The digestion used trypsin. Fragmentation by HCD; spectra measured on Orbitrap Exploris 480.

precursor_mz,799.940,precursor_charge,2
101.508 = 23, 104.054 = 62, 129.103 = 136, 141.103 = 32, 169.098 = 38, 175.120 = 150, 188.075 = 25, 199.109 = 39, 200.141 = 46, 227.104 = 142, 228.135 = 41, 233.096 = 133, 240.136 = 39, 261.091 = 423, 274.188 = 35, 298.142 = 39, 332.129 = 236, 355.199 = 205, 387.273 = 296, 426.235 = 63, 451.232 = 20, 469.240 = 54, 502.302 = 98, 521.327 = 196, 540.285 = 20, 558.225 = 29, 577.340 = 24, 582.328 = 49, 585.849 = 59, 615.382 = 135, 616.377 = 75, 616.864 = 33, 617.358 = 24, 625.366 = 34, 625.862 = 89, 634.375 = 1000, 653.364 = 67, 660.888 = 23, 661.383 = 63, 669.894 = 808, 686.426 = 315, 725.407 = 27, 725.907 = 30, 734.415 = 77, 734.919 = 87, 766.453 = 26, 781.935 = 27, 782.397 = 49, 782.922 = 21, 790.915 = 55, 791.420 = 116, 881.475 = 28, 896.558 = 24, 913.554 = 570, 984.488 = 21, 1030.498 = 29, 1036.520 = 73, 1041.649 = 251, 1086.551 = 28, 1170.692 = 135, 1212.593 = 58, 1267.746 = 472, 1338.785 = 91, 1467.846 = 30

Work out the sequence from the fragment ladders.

In neutral form, the 2+ precursor at m/z 799.940 has a mass of 1597.865 Da.

y series, read from the C-terminus, beginning at water plus a proton (19.018):
y1 175.120: +156.102 = R
y2 274.188: +99.068 = V
y3 387.273: +113.085 = L/I
y4 502.302: +115.029 = D
y5 615.382: +113.080 = L/I
y6 686.426: +71.044 = A
y8 913.554: +227.128 = a gap, perhaps A + R, or L/I + N, or Q + V
y9 1041.649: +128.095 = K
y10 1170.692: +129.043 = E
y11 1267.746: +97.054 = P
y12 1338.785: +71.039 = A
Last y ion to MH+: 260.09 = a gap, perhaps E + M

Starting from a proton (1.007), the b series reads from the N-terminus:
b2 261.091: +260.084 = a gap, perhaps E + M
b3 332.129: +71.038 = A
b5 558.225: +226.096 = a gap, perhaps E + P
b 984.488: +426.263 = a gap, left open
b 1212.593: +228.105 = a gap, perhaps D + L/I, or E + V, or M + P, or N + N
From the last b ion to the whole peptide (MH+, less water): 368.27 = a gap, left open

The steps fix [260.084 Da]APEK[227.128 Da]ALDLVR, where a mass stands for residues that they leave open. L is written for L/I.

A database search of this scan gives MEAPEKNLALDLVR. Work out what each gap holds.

260.084 = ME (calculated 260.083)
227.128 = NL (calculated 227.127)
The whole peptide comes to 1597.850 Da, against 1597.865 measured.

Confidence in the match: 99%
Peak identities: Imm-M (104.05); int(AP-CO) (141.10); int(AP) (169.10); y1 (175.12); int(PE-CO) (199.11); int(NL-CO) (200.14); int(PE) (227.10); int(NL) (228.14); a2 (233.10); b2 (261.09); y2 (274.19); int(EAP) (298.14); b3 (332.13); int(PEK) (355.20); y3 (387.27); int(APEK) (426.24); int(PEKN) (469.24); y4 (502.30); y9++ (521.33); b10-H2O++ (540.29); b5 (558.23); y10-NH3++ (577.34); int(PEKNL) (582.33); y10++ (585.85); y5 (615.38); y11-H2O++ (625.37); y11-NH3++ (625.86); y11++ (634.38); int(PEKNLA) (653.36); y12-H2O++ (660.89); y12-NH3++ (661.38); y12++ (669.89); y6 (686.43); y13-H2O++ (725.41); y13-NH3++ (725.91); y13++ (734.42); y13++ iso1 (734.92); p-NH3++ (791.42); y8 (913.55); b9 (984.49); y9 (1041.65); y10 (1170.69); b11 (1212.59); y11 (1267.75); y12 (1338.79)